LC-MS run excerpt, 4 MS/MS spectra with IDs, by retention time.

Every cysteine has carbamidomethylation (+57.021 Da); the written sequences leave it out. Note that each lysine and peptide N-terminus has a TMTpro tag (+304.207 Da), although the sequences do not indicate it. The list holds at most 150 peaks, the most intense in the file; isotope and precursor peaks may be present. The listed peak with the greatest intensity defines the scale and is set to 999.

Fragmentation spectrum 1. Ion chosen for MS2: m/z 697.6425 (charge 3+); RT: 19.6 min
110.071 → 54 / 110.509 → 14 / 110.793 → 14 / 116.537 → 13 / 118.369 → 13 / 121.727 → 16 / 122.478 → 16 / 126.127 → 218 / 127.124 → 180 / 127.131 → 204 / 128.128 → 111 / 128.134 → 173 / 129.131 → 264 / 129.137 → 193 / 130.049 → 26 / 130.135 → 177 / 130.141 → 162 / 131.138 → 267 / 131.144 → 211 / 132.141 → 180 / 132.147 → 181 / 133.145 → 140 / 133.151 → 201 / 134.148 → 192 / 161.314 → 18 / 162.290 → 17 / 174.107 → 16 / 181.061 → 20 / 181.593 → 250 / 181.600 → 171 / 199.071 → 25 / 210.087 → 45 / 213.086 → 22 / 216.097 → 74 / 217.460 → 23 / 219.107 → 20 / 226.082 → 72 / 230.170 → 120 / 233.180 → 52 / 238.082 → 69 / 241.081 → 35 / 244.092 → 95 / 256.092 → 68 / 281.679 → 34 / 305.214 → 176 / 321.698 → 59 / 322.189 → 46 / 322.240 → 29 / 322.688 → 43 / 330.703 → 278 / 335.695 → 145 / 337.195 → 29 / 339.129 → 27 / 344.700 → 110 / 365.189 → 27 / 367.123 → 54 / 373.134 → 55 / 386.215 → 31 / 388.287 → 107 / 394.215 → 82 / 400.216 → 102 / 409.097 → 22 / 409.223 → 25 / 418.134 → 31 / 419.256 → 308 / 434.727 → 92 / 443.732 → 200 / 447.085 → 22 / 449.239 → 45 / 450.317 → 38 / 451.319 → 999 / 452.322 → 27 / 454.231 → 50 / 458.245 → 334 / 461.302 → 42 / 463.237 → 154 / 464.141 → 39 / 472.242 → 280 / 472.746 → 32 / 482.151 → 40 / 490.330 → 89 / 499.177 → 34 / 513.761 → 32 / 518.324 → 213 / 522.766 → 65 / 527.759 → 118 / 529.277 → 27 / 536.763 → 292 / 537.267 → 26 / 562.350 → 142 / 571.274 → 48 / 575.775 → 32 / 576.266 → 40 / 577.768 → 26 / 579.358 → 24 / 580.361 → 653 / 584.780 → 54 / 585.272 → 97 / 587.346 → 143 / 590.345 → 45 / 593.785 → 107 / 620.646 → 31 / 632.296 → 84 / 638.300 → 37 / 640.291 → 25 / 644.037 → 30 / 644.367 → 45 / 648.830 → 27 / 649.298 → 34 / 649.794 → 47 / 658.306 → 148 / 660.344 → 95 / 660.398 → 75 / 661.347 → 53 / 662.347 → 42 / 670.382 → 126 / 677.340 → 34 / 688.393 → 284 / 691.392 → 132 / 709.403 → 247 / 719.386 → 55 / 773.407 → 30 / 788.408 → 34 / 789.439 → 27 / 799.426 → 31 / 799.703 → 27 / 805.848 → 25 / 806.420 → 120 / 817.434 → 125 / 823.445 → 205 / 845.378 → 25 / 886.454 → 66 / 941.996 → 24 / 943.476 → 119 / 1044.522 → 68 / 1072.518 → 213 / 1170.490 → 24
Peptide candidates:
- NVS(+79.97)TES(+79.97)GENEEK	85%
- NVST(+79.97)ES(+79.97)GENEEK	15%
Same sequence; the site is what is uncertain.
Formula: C67[13C]14H135N17[15N]4O38P2; Error: -2.2 ppm; Matched intensity: 51%; Protein match: C-Jun-amino-terminal kinase-interacting protein 4 (Spag9, Q58A65); Position in protein: 327-338; Residues the ladder does not order: S3-E8
Ions assigned (best match):
  451.32 y1
  580.36 y2
  709.40 y3
  823.45 y4
  419.26 b1
  518.32 b2
  562.35 y2-18
  281.68 y2-18^2
  691.39 y3-18
  806.42 y4-17
  587.35 b3-98
  688.39 b4-98
  817.43 b5-98
  1170.49 b8-98
  490.33 a2
  373.13 int ENE
  305.21 cleaved tag
  126.13 reporter ion
  127.12 reporter ion
  127.13 reporter ion
  128.13 reporter ion
  128.13 reporter ion
  129.13 reporter ion
  129.14 reporter ion
  130.14 reporter ion
  130.14 reporter ion
  131.14 reporter ion
  131.14 reporter ion
  132.14 reporter ion
  132.15 reporter ion
  133.15 reporter ion
  133.15 reporter ion
  134.15 reporter ion
  452.32 y1 isotope

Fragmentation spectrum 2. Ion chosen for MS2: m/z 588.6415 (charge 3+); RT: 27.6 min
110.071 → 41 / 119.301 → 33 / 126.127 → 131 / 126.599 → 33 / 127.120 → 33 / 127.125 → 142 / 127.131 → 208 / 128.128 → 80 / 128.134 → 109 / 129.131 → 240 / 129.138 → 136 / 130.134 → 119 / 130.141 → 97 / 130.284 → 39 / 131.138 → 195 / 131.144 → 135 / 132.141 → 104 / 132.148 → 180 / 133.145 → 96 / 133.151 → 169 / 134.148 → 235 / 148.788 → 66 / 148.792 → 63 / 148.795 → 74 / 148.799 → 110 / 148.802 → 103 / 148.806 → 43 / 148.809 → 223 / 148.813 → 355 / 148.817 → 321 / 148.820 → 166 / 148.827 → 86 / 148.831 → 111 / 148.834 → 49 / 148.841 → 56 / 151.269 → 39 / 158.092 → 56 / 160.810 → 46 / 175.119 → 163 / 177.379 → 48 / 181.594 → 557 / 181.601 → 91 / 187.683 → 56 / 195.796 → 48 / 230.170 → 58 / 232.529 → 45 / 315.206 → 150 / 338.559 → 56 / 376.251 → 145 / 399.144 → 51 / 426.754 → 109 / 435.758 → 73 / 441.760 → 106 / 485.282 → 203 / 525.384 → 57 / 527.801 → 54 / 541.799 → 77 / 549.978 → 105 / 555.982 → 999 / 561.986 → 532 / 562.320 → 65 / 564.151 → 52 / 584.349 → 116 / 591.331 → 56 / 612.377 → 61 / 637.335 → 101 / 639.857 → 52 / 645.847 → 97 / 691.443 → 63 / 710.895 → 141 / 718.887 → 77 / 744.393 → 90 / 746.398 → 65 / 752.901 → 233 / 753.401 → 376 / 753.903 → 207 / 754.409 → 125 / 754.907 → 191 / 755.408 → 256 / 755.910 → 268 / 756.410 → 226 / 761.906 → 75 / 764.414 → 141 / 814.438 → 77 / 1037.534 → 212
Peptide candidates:
- APRPGS(+79.97)TEVPAAAR	95%
Formula: C66[13C]7H124N21[15N]2O25P; Error: -1.4 ppm; Matched intensity: 44%; Residues the ladder does not order: P2-R3, P4-S6, T7-E8, P10-A13
Ions assigned:
  175.12 y1
  485.28 y5
  584.35 y6
  814.44 y8
  376.25 b1
  315.21 b3^2
  158.09 y1-17
  1037.53 y11-98
  645.85 y13-98^2
  612.38 b3-17
  426.75 b6-98^2
  541.80 b8-98^2
  591.33 b9-98^2
  639.86 b10-98^2
  710.90 b12-98^2
  555.98 p-98^3
  126.13 reporter ion
  127.12 reporter ion
  127.13 reporter ion
  127.13 reporter ion
  128.13 reporter ion
  128.13 reporter ion
  129.13 reporter ion
  129.14 reporter ion
  130.13 reporter ion
  130.14 reporter ion
  131.14 reporter ion
  131.14 reporter ion
  132.14 reporter ion
  132.15 reporter ion
  133.15 reporter ion
  133.15 reporter ion
  134.15 reporter ion

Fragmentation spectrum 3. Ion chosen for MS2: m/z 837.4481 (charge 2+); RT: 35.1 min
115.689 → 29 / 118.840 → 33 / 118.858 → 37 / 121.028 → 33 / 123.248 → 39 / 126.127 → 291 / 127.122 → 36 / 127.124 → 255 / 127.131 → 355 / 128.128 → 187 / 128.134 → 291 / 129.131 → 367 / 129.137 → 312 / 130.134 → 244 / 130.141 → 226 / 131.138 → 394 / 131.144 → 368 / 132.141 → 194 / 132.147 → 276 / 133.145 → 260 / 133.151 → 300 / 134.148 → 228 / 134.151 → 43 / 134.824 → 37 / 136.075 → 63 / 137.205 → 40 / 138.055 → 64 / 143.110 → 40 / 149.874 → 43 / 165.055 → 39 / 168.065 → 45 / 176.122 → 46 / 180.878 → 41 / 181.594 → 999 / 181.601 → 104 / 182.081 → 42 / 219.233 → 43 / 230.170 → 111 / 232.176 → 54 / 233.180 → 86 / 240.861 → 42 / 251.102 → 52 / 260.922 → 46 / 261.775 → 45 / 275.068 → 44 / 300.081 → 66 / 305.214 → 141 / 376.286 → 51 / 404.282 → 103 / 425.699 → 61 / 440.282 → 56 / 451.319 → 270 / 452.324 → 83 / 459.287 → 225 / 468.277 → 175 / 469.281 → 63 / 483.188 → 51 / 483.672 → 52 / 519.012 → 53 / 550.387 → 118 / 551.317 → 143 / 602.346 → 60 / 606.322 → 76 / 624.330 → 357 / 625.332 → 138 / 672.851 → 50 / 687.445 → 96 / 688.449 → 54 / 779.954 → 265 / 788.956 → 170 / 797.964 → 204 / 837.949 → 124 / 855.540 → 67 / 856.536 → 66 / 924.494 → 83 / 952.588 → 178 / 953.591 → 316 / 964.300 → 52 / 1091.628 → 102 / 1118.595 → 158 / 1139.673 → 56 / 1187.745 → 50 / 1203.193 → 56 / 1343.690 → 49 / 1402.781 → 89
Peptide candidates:
- YSS(+79.97)PPAHVK	90%
- YS(+79.97)SPPAHVK	5%
Same sequence; the site is what is uncertain.
Formula: C61[13C]14H119N14[15N]4O22P; Error: -1.1 ppm; Matched intensity: 57%; Protein match: Titin (Ttn, A2ASS6); Position in protein: 33931-33939; Residues the ladder does not order: S2-S3, P5-A6
Ions assigned (best match):
  451.32 y1
  550.39 y2
  687.45 y3
  855.54 y5
  952.59 y6
  468.28 b1
  624.33 b3-98
  440.28 a1
  136.08 immonium Y
  305.21 cleaved tag
  126.13 reporter ion
  127.12 reporter ion
  127.12 reporter ion
  127.13 reporter ion
  128.13 reporter ion
  128.13 reporter ion
  129.13 reporter ion
  129.14 reporter ion
  130.13 reporter ion
  130.14 reporter ion
  131.14 reporter ion
  131.14 reporter ion
  132.14 reporter ion
  132.15 reporter ion
  133.15 reporter ion
  133.15 reporter ion
  134.15 reporter ion
  134.15 reporter ion
  452.32 y1 isotope
  469.28 b1 isotope
  625.33 b3-98 isotope
  688.45 y3 isotope
  856.54 y5 isotope

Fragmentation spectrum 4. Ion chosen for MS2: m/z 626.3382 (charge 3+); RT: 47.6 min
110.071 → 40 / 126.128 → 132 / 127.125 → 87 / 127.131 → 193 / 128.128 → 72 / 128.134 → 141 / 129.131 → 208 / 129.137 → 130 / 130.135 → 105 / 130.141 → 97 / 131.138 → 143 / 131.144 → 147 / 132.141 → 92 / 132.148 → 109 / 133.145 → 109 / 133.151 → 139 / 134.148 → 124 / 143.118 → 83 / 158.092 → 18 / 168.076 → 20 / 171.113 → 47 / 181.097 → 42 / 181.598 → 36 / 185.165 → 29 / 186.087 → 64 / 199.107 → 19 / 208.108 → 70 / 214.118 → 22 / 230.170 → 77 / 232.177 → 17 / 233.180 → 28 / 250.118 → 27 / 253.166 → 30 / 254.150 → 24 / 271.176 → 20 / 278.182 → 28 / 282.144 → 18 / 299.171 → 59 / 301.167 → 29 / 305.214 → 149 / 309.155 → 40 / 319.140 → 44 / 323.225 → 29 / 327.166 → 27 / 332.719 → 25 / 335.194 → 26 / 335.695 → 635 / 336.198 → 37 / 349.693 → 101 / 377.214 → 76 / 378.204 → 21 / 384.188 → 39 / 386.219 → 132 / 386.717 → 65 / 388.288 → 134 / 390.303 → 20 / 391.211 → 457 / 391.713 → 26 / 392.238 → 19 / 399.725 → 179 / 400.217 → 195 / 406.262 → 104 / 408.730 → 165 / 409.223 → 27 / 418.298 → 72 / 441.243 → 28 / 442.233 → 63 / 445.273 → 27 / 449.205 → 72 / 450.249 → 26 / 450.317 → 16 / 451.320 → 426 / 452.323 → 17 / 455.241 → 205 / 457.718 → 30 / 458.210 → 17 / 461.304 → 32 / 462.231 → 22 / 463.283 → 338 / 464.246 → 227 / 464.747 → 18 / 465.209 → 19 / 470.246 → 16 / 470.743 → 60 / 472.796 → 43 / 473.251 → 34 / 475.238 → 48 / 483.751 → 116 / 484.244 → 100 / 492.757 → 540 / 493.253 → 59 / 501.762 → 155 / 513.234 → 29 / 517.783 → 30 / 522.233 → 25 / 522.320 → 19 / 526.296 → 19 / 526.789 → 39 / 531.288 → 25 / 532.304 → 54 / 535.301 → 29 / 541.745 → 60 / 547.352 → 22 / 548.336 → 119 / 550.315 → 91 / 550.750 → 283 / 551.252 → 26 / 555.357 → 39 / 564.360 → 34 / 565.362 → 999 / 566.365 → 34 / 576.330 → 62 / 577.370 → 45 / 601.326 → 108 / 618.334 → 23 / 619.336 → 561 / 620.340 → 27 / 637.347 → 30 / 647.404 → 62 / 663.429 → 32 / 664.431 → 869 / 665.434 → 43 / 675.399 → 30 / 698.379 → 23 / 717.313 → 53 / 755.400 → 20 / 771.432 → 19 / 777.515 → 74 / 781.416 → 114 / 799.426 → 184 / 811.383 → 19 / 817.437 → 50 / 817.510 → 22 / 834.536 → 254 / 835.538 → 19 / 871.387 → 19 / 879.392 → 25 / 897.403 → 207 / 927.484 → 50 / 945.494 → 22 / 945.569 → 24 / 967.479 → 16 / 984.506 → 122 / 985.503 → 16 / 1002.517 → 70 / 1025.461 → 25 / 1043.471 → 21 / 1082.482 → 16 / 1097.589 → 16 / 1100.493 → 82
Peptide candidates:
- TGSS(+79.97)PTQGIVNK	98%
Formula: C65[13C]14H136N17[15N]4O28P; Error: -1.3 ppm; Matched intensity: 55%; Protein match: C-Jun-amino-terminal kinase-interacting protein 3 (Mapk8ip3, Q9ESN9); Position in protein: 363-374; Residues the ladder does not order: P5-Q7
Ions assigned:
  451.32 y1
  565.36 y2
  664.43 y3
  332.72 y3^2
  777.52 y4
  834.54 y5
  406.26 b1
  463.28 b2
  550.32 b3
  717.31 b4
  1043.47 b7
  1100.49 b8
  547.35 y2-18
  548.34 y2-17
  647.40 y3-17
  817.51 y5-17
  945.57 y6-17
  445.27 b2-18
  532.30 b3-18
  619.34 b4-98
  817.44 b6-98
  897.40 b6-18
  945.49 b7-98
  1025.46 b7-18
  1002.52 b8-98
  1082.48 b8-18
  522.32 a3
  143.12 int GI-28
  158.09 int QG-28
  171.11 int GI
  181.10 int PT-18
  186.09 int QG
  199.11 int PT
  214.12 int VN
  299.17 int QGI
  309.16 int PTQ-18
  327.17 int PTQ
  384.19 int PTQG
  400.22 int TQGI
  305.21 cleaved tag
  126.13 reporter ion
  127.13 reporter ion
  127.13 reporter ion
  128.13 reporter ion
  128.13 reporter ion
  129.13 reporter ion
  129.14 reporter ion
  130.14 reporter ion
  130.14 reporter ion
  131.14 reporter ion
  131.14 reporter ion
  132.14 reporter ion
  132.15 reporter ion
  133.15 reporter ion
  133.15 reporter ion
  134.15 reporter ion
  452.32 y1 isotope
  566.37 y2 isotope
  620.34 b4-98 isotope
  665.43 y3 isotope
  835.54 y5 isotope

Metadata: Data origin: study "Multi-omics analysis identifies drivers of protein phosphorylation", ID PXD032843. Sample: Mus musculus. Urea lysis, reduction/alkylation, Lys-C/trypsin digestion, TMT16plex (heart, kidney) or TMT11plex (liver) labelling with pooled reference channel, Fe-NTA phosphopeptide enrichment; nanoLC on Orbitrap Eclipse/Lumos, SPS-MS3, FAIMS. Sample conditions: strain: Collaborative Cross strains (mixed in multiplex); material: heart; treatment: fasted 6 hours; extract: Fe-NTA phosphopeptide enrichment; multiplexed samples: male and female mice of 58 Collaborative Cross strains plus pooled reference. Digested with trypsin. Acquired with HCD fragmentation.